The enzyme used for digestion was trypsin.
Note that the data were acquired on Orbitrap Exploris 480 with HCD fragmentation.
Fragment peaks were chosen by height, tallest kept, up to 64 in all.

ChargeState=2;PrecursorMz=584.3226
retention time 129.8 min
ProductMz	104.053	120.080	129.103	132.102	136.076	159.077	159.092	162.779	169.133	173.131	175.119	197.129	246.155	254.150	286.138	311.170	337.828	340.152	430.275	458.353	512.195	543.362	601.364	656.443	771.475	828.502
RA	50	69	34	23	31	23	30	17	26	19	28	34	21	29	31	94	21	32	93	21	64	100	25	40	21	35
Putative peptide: [Gln->pyro-Glu]-QDLGDILALAR - 0.65; else [Gln->pyro-Glu]-QDLGDLLALAR - 0.30
These differ only by I and L, which have the same mass.
Matched peaks under the best match: y(1) +R 175.119; y(2) +A 246.155; y(4) +AL 430.275; y(5) +L 543.362; y(6) +I 656.443; y(7) +D 771.475; y(8) +G 828.502; b(3) +[Gln->pyro-Glu]-QDL 340.152; b(5) +GD 512.195; int. DLG 286.138